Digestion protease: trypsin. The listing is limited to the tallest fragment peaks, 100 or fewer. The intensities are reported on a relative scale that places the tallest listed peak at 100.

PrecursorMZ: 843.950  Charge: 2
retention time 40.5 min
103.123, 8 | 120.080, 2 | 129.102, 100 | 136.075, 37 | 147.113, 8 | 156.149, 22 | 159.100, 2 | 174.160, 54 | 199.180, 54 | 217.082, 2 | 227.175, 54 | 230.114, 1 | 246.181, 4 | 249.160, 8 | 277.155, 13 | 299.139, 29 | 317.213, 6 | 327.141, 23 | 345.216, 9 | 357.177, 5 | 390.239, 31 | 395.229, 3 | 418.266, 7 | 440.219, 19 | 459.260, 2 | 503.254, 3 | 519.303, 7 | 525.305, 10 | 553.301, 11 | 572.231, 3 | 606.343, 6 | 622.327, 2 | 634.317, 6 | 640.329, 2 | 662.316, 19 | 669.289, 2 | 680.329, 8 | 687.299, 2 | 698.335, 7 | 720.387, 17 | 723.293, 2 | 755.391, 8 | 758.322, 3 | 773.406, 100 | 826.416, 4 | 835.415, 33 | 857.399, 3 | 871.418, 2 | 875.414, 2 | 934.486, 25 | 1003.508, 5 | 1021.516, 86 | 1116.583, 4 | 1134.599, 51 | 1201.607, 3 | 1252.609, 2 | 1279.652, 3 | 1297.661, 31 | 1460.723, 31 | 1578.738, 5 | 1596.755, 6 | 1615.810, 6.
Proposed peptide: IIYYLSVDNSTTAVK
Confidence: high, 99%
Modifications: none
Elemental formula: C77H123N17O25
Share of listed intensity explained: 64%
Bonds covered: 11 of 14
Precursor neutral mass: 1685.885 Da
Matched peaks: y1-H2O+ (129.10), y10+ (1021.52), b2+ (227.18), a2+ (199.18), y11+ (1134.60), immonium Y (136.08), y8+ (835.42), b3+ (390.24), y12+ (1297.66), y13+ (1460.72), y9+ (934.49), int(IYY) (440.22), y7+ (720.39), int(IY) (277.16), b4+ (553.30), a4+ (525.31), y1+ (147.11), int(IY-CO) (249.16), y4+ (418.27), y6+ (606.34), y10-H2O+ (1003.51), y11-H2O+ (1116.58), y2+ (246.18), y12-H2O+ (1279.65), b11-NH3+ (1252.61), y12-H2O++ (640.33)